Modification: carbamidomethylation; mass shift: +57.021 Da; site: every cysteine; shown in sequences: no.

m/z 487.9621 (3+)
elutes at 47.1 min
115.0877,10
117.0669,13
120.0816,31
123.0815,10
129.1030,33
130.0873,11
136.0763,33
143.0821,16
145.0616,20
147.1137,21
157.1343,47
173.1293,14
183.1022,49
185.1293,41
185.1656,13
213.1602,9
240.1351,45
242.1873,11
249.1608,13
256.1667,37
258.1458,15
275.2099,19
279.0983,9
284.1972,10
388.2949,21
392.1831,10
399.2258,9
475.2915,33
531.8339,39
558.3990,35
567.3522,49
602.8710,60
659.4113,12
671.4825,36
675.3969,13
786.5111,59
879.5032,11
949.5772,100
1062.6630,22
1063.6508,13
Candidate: GSLAALYDLAVLKK
Confidence: 99%
Other contenders: none in contention
Modifications: none
Calculated mass: 1460.8603 Da
Mass error: +2.9 ppm
Source protein: Nuclear factor related to kappa-B-binding protein (NFRKB, Q6P4R8)
Residues: 297-310
Species: Homo sapiens
Residues whose order the peaks leave open: G1-S2, A10-V11
Assigned peaks: 115.0877 int AA-CO | 117.0669 a2+ | 129.1030 y1-H2O+ | 130.0873 y1-NH3+ | 136.0763 Y immonium | 143.0821 int AA | 145.0616 b2+ | 147.1137 y1+ | 157.1343 int LA-CO | 185.1293 int LA | 185.1656 int VL-CO | 213.1602 int VL | 240.1351 b3-H2O+ | 242.1873 int LK | 256.1667 int LAA | 258.1458 b3+ | 275.2099 y2+ | 279.0983 int YD | 284.1972 int LAV | 388.2949 y3+ | 392.1831 int LYD | 399.2258 int DLAV | 475.2915 y8++ | 531.8339 y9++ | 558.3990 y5+ | 567.3522 y10++ | 602.8710 y11++ | 659.4113 y12++ | 671.4825 y6+ | 786.5111 y7+ | 949.5772 y8+ | 1062.6630 y9+

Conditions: Taxon: Homo sapiens. Proteolytic enzyme: trypsin. Tandem mass spectra were obtained by HCD.